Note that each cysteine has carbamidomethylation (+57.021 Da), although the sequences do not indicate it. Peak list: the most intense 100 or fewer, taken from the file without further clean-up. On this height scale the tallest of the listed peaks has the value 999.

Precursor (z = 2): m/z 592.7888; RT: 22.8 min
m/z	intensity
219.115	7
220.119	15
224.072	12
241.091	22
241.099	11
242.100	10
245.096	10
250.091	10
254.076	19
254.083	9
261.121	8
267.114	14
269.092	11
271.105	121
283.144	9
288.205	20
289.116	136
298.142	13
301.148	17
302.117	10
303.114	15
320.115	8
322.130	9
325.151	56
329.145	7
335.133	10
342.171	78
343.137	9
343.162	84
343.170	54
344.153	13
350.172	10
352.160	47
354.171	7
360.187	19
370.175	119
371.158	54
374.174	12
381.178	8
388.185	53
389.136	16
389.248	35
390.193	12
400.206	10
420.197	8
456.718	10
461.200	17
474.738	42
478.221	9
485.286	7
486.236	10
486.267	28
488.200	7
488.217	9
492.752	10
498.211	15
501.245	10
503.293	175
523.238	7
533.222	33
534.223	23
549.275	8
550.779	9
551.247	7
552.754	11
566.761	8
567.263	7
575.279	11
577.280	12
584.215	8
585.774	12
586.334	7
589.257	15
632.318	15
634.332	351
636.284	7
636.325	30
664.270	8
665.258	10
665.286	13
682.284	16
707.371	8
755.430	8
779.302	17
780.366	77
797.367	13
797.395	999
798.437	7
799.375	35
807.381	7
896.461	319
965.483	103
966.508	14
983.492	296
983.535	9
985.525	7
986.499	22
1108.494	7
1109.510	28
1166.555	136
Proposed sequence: SNSVYMNTLR (almost certain, 99%)
Modifications: none; Mass error: -2.1 ppm; Protein's organism: Caulobacter vibrioides; Order taken from the database: L9-R10
Ion assignments:
288.205 → y2
389.248 → y3
503.293 → y4
634.332 → y5
797.395 → y6
896.461 → y7
983.492 → y8
549.275 → y9²⁺
289.116 → b3
388.185 → b4
551.247 → b5
682.284 → b6
485.286 → y4-H2O
486.267 → y4-NH3
780.366 → y6-NH3
390.193 → y6-H2O²⁺
965.483 → y8-H2O
271.105 → b3-H2O
370.175 → b4-H2O
371.158 → b4-NH3
664.270 → b6-H2O
665.258 → b6-NH3
779.302 → b7-NH3
261.121 → a3
360.187 → a4
301.148 → internal-NSV
350.172 → internal-SVY

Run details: Origin (species): Caulobacter vibrioides NA1000. Experimental condition: strain: NA1000; medium: PYE. The digest was prepared with trypsin. Spectrometer: timsTOF Pro.